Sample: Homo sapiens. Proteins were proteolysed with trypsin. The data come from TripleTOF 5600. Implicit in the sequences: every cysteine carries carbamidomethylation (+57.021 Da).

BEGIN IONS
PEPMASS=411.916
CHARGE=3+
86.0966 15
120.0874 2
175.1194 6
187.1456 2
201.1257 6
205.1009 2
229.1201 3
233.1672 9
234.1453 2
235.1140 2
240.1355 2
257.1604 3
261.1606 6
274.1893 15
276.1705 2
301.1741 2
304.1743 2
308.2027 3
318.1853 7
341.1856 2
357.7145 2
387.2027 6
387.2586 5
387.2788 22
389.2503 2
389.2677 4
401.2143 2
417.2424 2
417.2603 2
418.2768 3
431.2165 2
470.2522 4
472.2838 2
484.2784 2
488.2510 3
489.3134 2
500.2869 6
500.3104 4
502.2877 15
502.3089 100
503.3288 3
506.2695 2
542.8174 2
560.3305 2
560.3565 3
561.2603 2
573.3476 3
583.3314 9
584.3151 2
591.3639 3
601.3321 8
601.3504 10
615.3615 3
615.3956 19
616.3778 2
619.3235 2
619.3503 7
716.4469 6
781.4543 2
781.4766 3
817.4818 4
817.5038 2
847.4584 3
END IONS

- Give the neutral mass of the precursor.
  By the relation M = (m/z − 1.00728) × 3, M is 1232.726 Da.

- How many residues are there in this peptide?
  11 residues long.

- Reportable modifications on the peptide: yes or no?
  No, none.

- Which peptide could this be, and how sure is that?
  IFGVTTLDIVR
Match confidence: secure

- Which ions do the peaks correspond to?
  y3 at 387.2788; Imm-L/I at 86.0966; y2 at 274.1893; a2 at 233.1672; b6-H2O at 601.3321; b6 at 619.3503; b3 at 318.1853; b2 at 261.1606; b5-H2O at 500.2869; y1 at 175.1194; y7 at 817.4818; y2-NH3 at 257.1604; b8 at 847.4584; int TTLD at 431.2165

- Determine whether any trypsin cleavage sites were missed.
  None were missed.

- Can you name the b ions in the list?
  b2, b3, b6 and b8.

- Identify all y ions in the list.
  y1, y2, y3 and y7.